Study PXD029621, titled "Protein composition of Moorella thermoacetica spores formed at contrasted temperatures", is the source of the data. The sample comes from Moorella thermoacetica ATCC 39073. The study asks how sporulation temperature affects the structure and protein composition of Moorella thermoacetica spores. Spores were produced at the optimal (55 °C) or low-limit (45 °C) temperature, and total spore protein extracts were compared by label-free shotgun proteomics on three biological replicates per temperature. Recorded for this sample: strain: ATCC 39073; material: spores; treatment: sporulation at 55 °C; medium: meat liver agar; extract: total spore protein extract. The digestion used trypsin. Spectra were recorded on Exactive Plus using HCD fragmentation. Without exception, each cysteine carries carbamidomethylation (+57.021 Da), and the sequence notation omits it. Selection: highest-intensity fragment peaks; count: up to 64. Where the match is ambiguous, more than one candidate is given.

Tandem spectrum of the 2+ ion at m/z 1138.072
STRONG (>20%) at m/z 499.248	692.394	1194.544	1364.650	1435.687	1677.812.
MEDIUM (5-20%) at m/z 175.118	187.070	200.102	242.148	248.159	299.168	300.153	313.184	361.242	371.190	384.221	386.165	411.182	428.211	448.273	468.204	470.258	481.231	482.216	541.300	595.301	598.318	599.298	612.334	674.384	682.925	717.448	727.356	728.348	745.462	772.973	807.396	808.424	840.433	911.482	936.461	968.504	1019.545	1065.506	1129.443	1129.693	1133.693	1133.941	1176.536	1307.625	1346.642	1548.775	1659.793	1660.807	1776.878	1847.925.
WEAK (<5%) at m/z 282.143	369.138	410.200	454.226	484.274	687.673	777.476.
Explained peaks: 248.159 is y2, 361.242 is y3, 448.273 is y4, 692.394 is y6, 936.461 is y8, 1065.506 is y9, 1194.544 is y10, 1307.625 is y11, 1364.650 is y12, 1435.687 is y13, 1548.775 is y14, 1677.812 is y15, 1776.878 is y16, 1847.925 is y17, 187.070 is b2, 300.153 is b3, 428.211 is b4, 499.248 is b5, 598.318 is b6, 727.356 is b7, 840.433 is b8, 911.482 is b9, 968.504 is b10, 674.384 is y6-H2O, 1176.536 is y10-H2O, 1346.642 is y12-H2O, 1659.793 is y15-H2O, 282.143 is b3-H2O, 410.200 is b4-H2O, 411.182 is b4-NH3, 200.102 is internal QA, 242.148 is internal LQ, 299.168 is internal QAV, 313.184 is internal ALQ, 371.190 is internal ELAG, 384.221 is internal ALQA, 1660.807 is y15-H2O 13C
Proposed peptide: DALQAVELAGLEEEDPFSLTK (prob. 99%)
Modifications: none
Elemental formula: C100H159N23O37
Intensity explained: 77%
Backbone bonds with an ion: 16 of 20
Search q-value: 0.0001
Order not shown by the fragments: D1-A2, E14-D15, P16-F17, T20-K21